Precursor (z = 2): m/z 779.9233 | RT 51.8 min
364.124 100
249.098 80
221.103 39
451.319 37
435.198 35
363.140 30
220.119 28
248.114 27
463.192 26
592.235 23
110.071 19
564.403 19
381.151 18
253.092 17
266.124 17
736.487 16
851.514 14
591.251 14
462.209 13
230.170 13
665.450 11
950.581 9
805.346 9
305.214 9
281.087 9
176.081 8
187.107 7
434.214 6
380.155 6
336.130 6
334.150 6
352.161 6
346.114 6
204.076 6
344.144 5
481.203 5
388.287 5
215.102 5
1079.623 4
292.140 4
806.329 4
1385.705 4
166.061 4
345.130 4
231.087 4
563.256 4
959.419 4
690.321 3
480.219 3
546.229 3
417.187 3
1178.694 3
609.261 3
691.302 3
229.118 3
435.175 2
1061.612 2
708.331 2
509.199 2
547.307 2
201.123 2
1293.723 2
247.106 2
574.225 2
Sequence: QHDVEVDATLK[+304.2071] - 99%
Precursor mass error: -0.2 ppm; Explained intensity: 72%; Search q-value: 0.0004; Source protein: Collagen alpha-1(II) chain (Col2a1, P28481); Protein positions: 1250-1260; Neutral mass: 1557.832 Da; Order not fixed by the main ion series: Q1-H2
What each peak is:
451.32,y_1
564.40,y_2
665.45,y_3
736.49,y_4
851.51,y_5
950.58,y_6
1079.62,y_7
1178.69,y_8
1293.72,y_9
266.12,b_2
381.15,b_3
480.22,b_4
609.26,b_5
708.33,b_6
1061.61,y_7-H2O
248.11,b_2-H2O
249.10,b_2-NH3
363.14,b_3-H2O
364.12,b_3-NH3
462.21,b_4-H2O
463.19,b_4-NH3
591.25,b_5-H2O
592.24,b_5-NH3
690.32,b_6-H2O
691.30,b_6-NH3
805.35,b_7-H2O
806.33,b_7-NH3
187.11,int DV-CO
201.12,int VE-CO
215.10,int DV
229.12,int VE
253.09,int HD
344.14,int DVE
352.16,int HDV
481.20,int HDVE
110.07,imm H
305.21,whole tag

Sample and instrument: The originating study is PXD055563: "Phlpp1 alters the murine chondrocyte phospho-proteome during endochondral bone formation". organism=Mus musculus. Experimental condition: material: chondrocytes; extract: total protein (unenriched); fraction: 10. enzyme=trypsin. For these measurements the instrument was Orbitrap Fusion Lumos.